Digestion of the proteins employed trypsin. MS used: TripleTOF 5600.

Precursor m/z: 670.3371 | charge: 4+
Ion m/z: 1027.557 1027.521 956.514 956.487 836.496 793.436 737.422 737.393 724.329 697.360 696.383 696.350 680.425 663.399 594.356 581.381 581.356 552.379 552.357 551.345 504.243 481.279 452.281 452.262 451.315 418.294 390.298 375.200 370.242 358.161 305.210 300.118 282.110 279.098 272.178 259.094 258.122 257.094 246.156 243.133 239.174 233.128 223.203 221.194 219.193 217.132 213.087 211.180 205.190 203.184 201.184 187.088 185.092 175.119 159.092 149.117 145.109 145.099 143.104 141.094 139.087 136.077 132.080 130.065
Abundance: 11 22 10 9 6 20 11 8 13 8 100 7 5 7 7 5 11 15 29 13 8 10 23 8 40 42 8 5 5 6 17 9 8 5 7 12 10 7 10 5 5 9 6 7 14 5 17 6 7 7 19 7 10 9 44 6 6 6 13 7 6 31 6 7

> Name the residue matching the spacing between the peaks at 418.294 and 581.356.
The observed gap, 163.062, agrees with the residue mass of tyrosine (Y), 163.063.

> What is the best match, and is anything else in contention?
[+304.2054]-IYDPYAWLEDPDSEQTK[+304.2054]
Confidence: 99%
Lower-ranked matches: nothing close

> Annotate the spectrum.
{"y1": 451.315, "y2": 552.357, "y3": 680.425, "b1": 418.294, "b2": 581.356, "b3": 696.383, "b4": 793.436, "b5": 956.487, "b6": 1027.521, "y3-17": 663.399, "a1": 390.298, "int(DP-28)": 185.092, "int(DP)": 213.087, "int(LE)": 243.133, "int(AW)": 258.122, "int(YD)": 279.098, "int(PDS-18)": 282.110, "int(PDS)": 300.118, "int(LED)": 358.161, "immonium Y": 136.077, "immonium W": 159.092, "cleaved tag": 305.210}

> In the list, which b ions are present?
b1, b2, b3, b4, b5 and b6.

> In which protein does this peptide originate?
Prolyl endopeptidase (PREP, A0ABI7VX42), residues 45 to 61.

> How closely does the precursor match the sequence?
m/z calculated: 670.3416. Resulting error: -6.7 ppm.